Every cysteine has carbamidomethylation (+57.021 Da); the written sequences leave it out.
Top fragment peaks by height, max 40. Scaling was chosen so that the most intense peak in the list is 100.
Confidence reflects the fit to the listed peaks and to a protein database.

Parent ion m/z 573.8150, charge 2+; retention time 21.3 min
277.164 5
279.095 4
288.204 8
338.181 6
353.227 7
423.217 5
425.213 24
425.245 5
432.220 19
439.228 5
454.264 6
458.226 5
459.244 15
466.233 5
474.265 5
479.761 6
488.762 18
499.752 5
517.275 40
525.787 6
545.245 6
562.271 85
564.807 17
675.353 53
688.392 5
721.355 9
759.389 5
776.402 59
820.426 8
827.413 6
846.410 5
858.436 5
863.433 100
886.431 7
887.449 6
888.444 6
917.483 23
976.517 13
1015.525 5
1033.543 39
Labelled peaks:
- 338.181: y2
- 423.217: y7-H2O^2
- 425.213: y3
- 432.220: y7^2
- 439.228: int STLH
- 454.264: b5-H2O
- 479.761: y8-H2O^2
- 488.762: y8^2
- 517.275: y9^2
- 545.245: y4-NH3
- 562.271: y4
- 564.807: precursor-H2O^2
- 675.353: y5
- 776.402: y6
- 846.410: y7-NH3
- 863.433: y7
- 976.517: y8
- 1015.525: y9-H2O
- 1033.543: y9
Proposed sequence: IGISTLHSYR
Confidence: almost certain, 99%
Molecular formula: C51H83N15O15; Calculated monoisotopic mass: 1145.6193 Da; Error: -3.4 ppm; Explained intensity: 78%; Precursor neutral mass: 1145.615 Da; Order not fixed by the main ion series: Y9-R10

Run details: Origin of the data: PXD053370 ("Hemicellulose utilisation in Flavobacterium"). The biological material was derived from Flavobacterium sp. F52. Peptides were produced with trypsin as the protease. The instrument in this experiment was Orbitrap Fusion.